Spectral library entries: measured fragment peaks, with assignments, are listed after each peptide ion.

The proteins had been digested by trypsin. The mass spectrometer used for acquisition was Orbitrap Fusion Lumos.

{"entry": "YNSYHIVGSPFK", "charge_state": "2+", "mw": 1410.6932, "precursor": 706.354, "peaks": [[129.102, 345, "y1-H2O"], [130.086, 168, "y1-NH3"], [133.043, 91], [136.076, 337, "imm. Y"], [147.113, 256, "y1"], [175.119, 146], [185.092, 93], [203.103, 547], [217.134, 94], [226.118, 152], [231.097, 884], [233.092, 90], [245.129, 84], [248.160, 113], [260.196, 79], [278.114, 150, "b2"], [294.182, 90, "y2"], [297.155, 133], [329.146, 76], [333.086, 141], [344.183, 80], [347.102, 162], [365.145, 104, "b3"], [388.162, 107, "internal SYH"], [391.233, 254, "y3"], [393.248, 86], [395.227, 193], [418.245, 87], [446.238, 74], [478.264, 71, "y4"], [510.255, 161], [535.285, 127, "y5"], [562.299, 83], [581.292, 239], [634.352, 243, "y6"], [637.272, 132, "a5"], [652.328, 243], [665.270, 217, "b5"], [674.036, 78], [674.342, 182], [674.833, 78], [723.365, 348], [747.438, 186, "y7"], [837.485, 212], [846.493, 96], [852.410, 100], [863.514, 73], [884.494, 349, "y8"], [893.476, 163], [909.427, 691], [970.519, 132], [1003.459, 105, "b9-H2O"], [1021.466, 185, "b9"], [1069.457, 644], [1134.590, 118, "y10"], [1182.544, 271], [1361.755, 202], [1441.789, 174], [1458.812, 412], [1537.839, 110], [1555.860, 999], [1626.898, 228], [1697.933, 279], [1923.040, 419]]}
Certainty: high, 99%

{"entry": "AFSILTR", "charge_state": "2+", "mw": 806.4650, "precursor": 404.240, "peaks": [[102.055, 15], [110.071, 61], [112.087, 20, "imm. R-NH3"], [115.086, 16], [116.070, 15], [120.081, 919, "imm. F"], [129.102, 130], [130.022, 16], [130.086, 48], [136.076, 42], [147.113, 83], [155.118, 31], [157.013, 44], [158.092, 57, "y1-NH3"], [169.134, 23], [173.129, 149, "internal SI-CO"], [175.119, 258, "y1"], [176.107, 41], [183.113, 17, "internal SI-H2O"], [185.081, 64], [187.144, 25, "internal LT-CO"], [191.118, 506, "a2"], [201.123, 125, "internal SI"], [204.134, 18], [207.113, 17, "internal FS-CO"], [215.139, 52, "internal LT"], [219.113, 107, "b2"], [221.128, 34], [226.120, 16], [233.128, 18], [233.165, 24], [235.109, 22, "internal FS"], [244.165, 86], [255.146, 15], [257.028, 44], [259.141, 119, "y2-NH3"], [260.197, 24], [276.167, 68, "y2"], [288.135, 40, "b3-H2O"], [299.172, 24], [306.145, 27, "b3"], [314.207, 16, "internal SIL"], [341.219, 18], [354.215, 27], [371.163, 83], [372.225, 95, "y3-NH3"], [374.240, 17], [387.202, 18], [389.251, 285, "y3"], [445.280, 34], [502.334, 170, "y4"], [513.281, 30], [545.338, 16], [547.276, 16], [558.355, 18], [571.358, 53, "y5-H2O"], [577.405, 34], [589.367, 999, "y5"], [599.352, 97], [607.322, 27], [612.348, 16], [709.406, 17], [718.425, 25, "y6-H2O"], [736.435, 45, "y6"]]}
Certainty: high, 99%

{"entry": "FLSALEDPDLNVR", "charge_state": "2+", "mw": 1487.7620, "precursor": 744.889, "peaks": [[129.102, 30], [136.076, 48], [147.113, 25], [157.133, 15, "internal AL-CO"], [159.077, 22, "internal SA"], [175.119, 68, "y1"], [178.061, 13], [183.149, 34], [185.128, 22, "internal AL"], [195.088, 52], [201.123, 20, "internal LS"], [211.144, 16], [213.087, 34, "internal DP"], [215.139, 19, "internal LE-CO"], [233.165, 240, "a2"], [242.150, 30], [243.134, 20, "internal LE"], [244.165, 31], [254.150, 34, "internal LSA-H2O"], [261.160, 126, "b2"], [272.161, 56, "internal LSA"], [274.188, 17, "y2"], [308.171, 39], [312.155, 19], [326.172, 33, "internal PDL"], [330.182, 87, "b3-H2O"], [348.193, 61, "b3"], [358.162, 21, "internal LED"], [371.167, 15], [371.203, 16, "y3-NH3"], [373.221, 18], [388.230, 19, "y3"], [391.234, 15, "a4"], [401.217, 49, "b4-H2O"], [419.230, 24, "b4"], [428.251, 29], [440.215, 26, "internal PDLN"], [441.202, 23], [455.262, 17], [501.315, 266, "y4"], [539.282, 17, "internal PDLNV"], [616.338, 17, "y5"], [629.326, 53], [696.368, 40, "y6-NH3"], [711.452, 130], [713.395, 999, "y6"], [828.425, 165, "y7"], [846.431, 22], [847.431, 52], [898.505, 13], [939.459, 41, "y8-H2O"], [957.459, 245, "y8"], [960.507, 26], [967.477, 26], [1040.610, 22], [1070.552, 181, "y9"], [1111.644, 34], [1141.585, 98, "y10"], [1145.595, 39], [1182.687, 44], [1210.602, 22, "y11-H2O"], [1228.618, 334, "y11"], [1246.664, 41], [1295.768, 31]]}
Certainty: high, 99%

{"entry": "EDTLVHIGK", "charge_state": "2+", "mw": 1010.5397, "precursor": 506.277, "peaks": [[102.054, 167, "a1"], [110.071, 405, "imm. H"], [120.080, 162], [129.102, 368, "y1-H2O"], [130.086, 170, "y1-NH3"], [136.075, 248], [147.113, 349, "y1"], [175.119, 322], [181.061, 166], [185.164, 130], [187.144, 175], [199.071, 229], [201.123, 121], [204.134, 472, "y2"], [207.113, 333], [212.102, 111], [217.081, 209, "a2"], [223.155, 276, "internal HI-CO"], [227.066, 260, "b2-H2O"], [235.107, 95], [237.134, 277, "internal VH"], [244.166, 155], [245.077, 266, "b2"], [251.150, 499, "internal HI"], [262.150, 394], [289.162, 160], [310.104, 94], [317.218, 569, "y3"], [328.117, 337, "b3-H2O"], [341.218, 493], [346.124, 171, "b3"], [350.218, 548, "internal LVH"], [395.191, 271], [411.245, 153], [413.203, 204], [441.198, 242, "b4-H2O"], [442.271, 91], [451.265, 208, "internal TLVH"], [454.276, 920, "y4"], [494.238, 121], [497.268, 128, "p-H2O 2+"], [553.344, 999, "y5"], [564.349, 121], [566.290, 114], [571.317, 122], [606.264, 120], [611.359, 192], [627.390, 91], [649.324, 99], [663.268, 318], [666.430, 481, "y6"], [672.362, 145], [677.332, 300], [700.364, 105], [708.410, 116], [741.427, 102], [753.349, 93], [764.380, 113], [765.432, 109], [767.470, 393, "y7"], [776.351, 313], [800.419, 114], [838.482, 152], [882.488, 138]]}
Certainty: high, 99%

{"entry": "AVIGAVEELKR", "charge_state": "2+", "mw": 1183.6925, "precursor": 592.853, "peaks": [[110.067, 24], [120.081, 39], [129.102, 96], [130.086, 29], [131.118, 28], [136.076, 99], [143.118, 160, "a2"], [147.113, 69], [169.097, 25], [169.133, 29], [171.113, 169, "b2"], [175.119, 125, "y1"], [195.076, 33], [197.128, 25], [212.103, 74], [228.134, 25, "internal GAV"], [242.150, 123, "internal IGA"], [246.127, 42], [247.108, 27], [248.161, 23], [266.115, 40], [279.135, 43], [282.145, 44], [317.193, 56], [341.219, 26, "b4"], [349.208, 47], [355.071, 35], [356.193, 73], [373.209, 23], [387.230, 26, "y6 2+"], [416.299, 37, "y3"], [445.208, 26], [480.246, 36], [519.315, 35], [545.342, 81, "y4"], [549.301, 25], [565.336, 98], [570.764, 30], [575.288, 28], [597.338, 26], [598.318, 72], [599.303, 40], [616.306, 325], [650.351, 43], [674.384, 209, "y5"], [683.282, 38], [715.374, 96], [734.420, 28], [735.422, 74], [737.387, 38], [738.389, 77], [773.452, 196, "y6"], [828.456, 43], [844.490, 232, "y7"], [884.482, 47, "y8-NH3"], [900.456, 23], [901.508, 999, "y8"], [940.438, 50], [942.507, 198], [972.492, 48], [1014.596, 618, "y9"], [1041.614, 40], [1080.500, 28], [1122.500, 28]]}
Certainty: high, 99%

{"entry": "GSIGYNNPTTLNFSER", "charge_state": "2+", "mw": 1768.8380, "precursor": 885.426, "peaks": [[147.111, 80], [171.112, 52, "internal IG"], [175.119, 157, "y1"], [185.091, 40], [191.118, 43], [193.097, 58], [211.145, 40], [215.137, 37, "internal TL"], [219.113, 34], [219.148, 54], [223.155, 51], [227.102, 44], [229.093, 40, "internal NN"], [234.144, 62], [240.134, 72, "b3-H2O"], [251.149, 54], [261.157, 36], [270.182, 74], [300.154, 44, "internal PTT"], [315.166, 47, "b4"], [355.160, 83], [377.194, 68], [391.192, 71, "y3"], [431.258, 47], [442.173, 45], [450.232, 40], [468.244, 69], [470.171, 45], [538.259, 69, "y4"], [607.301, 42], [635.280, 65, "y5-NH3"], [652.302, 129, "y5"], [661.292, 45], [698.328, 65], [698.807, 40], [727.331, 62], [733.838, 42], [765.387, 120, "y6"], [811.881, 47], [821.371, 46], [824.429, 42], [858.393, 44], [866.430, 203, "y7"], [868.413, 85], [871.349, 38], [875.919, 56], [876.404, 52, "p-H2O 2+"], [967.474, 132, "y8"], [986.467, 45], [1020.517, 41], [1029.477, 46], [1047.503, 39, "y9-NH3"], [1064.531, 999, "y9"], [1135.504, 39], [1173.489, 56], [1178.572, 235, "y10"], [1242.496, 128], [1292.620, 220, "y11"], [1293.600, 52], [1325.552, 103], [1386.554, 150], [1455.671, 48, "y12"], [1512.698, 191, "y13"], [1640.731, 224]]}
Certainty: high, 99%